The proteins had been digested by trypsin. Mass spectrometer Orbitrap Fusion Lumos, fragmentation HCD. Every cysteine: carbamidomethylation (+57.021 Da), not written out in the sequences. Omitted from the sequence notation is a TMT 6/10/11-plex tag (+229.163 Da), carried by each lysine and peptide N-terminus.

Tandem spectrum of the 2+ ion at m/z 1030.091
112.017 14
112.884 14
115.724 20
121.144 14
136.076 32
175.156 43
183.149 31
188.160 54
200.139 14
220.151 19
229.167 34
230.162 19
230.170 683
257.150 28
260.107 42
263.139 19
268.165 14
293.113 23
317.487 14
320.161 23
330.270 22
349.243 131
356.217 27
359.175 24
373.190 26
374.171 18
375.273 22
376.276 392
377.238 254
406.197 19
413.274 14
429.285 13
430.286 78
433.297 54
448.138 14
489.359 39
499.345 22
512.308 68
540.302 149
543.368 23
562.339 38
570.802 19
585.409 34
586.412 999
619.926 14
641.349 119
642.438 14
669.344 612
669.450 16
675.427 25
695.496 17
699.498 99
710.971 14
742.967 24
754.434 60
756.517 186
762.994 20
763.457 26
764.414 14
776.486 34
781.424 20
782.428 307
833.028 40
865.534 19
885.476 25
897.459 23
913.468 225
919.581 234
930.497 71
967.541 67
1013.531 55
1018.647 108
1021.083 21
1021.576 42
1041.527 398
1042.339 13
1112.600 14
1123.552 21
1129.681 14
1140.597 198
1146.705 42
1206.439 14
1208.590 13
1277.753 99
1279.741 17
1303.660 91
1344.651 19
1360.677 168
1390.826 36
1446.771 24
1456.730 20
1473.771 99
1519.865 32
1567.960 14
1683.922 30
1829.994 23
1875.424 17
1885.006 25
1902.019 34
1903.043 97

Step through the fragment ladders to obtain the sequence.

The precursor m/z of 1030.091 at charge 2+ translates to a neutral mass of 2058.167 Da.

Beginning at water plus a proton (19.018), read the y ions from the C-terminus:
y1 376.276: +357.258 = K(+229.16)
y2 489.359: +113.083 = L/I
y3 586.412: +97.053 = P
y4 699.498: +113.086 = L/I
y5 756.517: +57.019 = G
y6 919.581: +163.064 = Y
y7 1018.647: +99.066 = V
y8 1146.705: +128.058 = Q
y9 1277.753: +131.048 = M
y10 1390.826: +113.073 = L/I
y11 1519.865: +129.039 = E
From the last y ion to the intact peptide (MH+): 539.31 = a gap, perhaps F + Y, after taking off the terminal +229.16

b ions in order from the N-terminus, measured from a proton (1.007):
b1 377.238: +376.231 = F with the terminal +229.16
b2 540.302: +163.064 = Y
b3 669.344: +129.042 = E
b4 782.428: +113.084 = L/I
b5 913.468: +131.040 = M
b6 1041.527: +128.059 = Q
b7 1140.597: +99.070 = V
b8 1303.660: +163.063 = Y
b9 1360.677: +57.017 = G
b10 1473.771: +113.094 = L/I
Interval from the last b ion to the full peptide (MH+ less H2O): 567.39 = an unassigned stretch

The match is FYEIMQVYGLPLK (calculated mass 2058.163 Da). The ladders do not distinguish L from I.

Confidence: 99%
Peak annotations: imm(Y) 136.076, intact tag 230.170, internal-MQ 260.107, internal-VY 263.139, internal-GLP 268.165, internal-YE 293.113, internal-VYG 320.161, a1 349.243, internal-MQV 359.175, internal-IMQ 373.190, internal-EIM 374.171, y1 376.276, b1 377.238, internal-YEI 406.197, y2 489.359, a2 512.308, b2 540.302, y3 586.412, a3 641.349, b3 669.344, y4 699.498, a4 754.434, y5 756.517, b4-H2O 764.414, b4 782.428, a5 885.476, b5 913.468, y6 919.581, a6 1013.531, y7 1018.647, p-H2O^2 1021.083, p-NH3^2 1021.576, b6 1041.527, a7 1112.600, y8-NH3 1129.681, b7 1140.597, y8 1146.705, y9 1277.753, b8 1303.660, b9 1360.677, y10 1390.826, b10-NH3 1456.730, b10 1473.771, y11 1519.865